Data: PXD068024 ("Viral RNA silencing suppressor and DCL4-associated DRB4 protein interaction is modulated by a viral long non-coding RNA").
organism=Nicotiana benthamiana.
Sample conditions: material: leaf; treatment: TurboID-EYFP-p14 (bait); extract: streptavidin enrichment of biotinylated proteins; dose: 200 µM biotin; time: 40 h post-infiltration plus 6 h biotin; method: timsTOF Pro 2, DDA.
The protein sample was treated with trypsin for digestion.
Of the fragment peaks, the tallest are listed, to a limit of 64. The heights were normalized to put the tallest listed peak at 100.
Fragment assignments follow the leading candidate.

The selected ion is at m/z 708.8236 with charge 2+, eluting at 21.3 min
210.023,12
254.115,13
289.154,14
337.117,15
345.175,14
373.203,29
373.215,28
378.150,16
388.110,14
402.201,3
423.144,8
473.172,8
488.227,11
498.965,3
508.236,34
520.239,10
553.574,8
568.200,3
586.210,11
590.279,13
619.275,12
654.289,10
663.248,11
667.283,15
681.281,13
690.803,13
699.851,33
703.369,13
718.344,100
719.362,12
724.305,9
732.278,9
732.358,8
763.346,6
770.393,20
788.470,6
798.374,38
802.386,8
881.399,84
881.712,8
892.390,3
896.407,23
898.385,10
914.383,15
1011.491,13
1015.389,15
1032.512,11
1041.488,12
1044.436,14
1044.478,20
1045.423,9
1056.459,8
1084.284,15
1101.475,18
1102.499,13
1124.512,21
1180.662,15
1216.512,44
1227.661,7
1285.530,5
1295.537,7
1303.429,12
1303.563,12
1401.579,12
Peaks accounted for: 373.203 = y3 | 488.227 = y4 | 619.275 = y5 | 718.344 = y6 | 881.399 = y7 | 1044.478 = y8 | 1101.475 = y9 | 1216.512 = y10 | 1303.563 = y11 | 798.374 = b7 | 1044.436 = b9 | 1285.530 = y11-H2O | 681.281 = b6-H2O | 473.172 = internal MDPE
First choice: LSDGYYVMDPEK - 99%
Modified residues: none | Share of listed intensity explained: 40% | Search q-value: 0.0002 | Residues the ladder does not order: P10-K12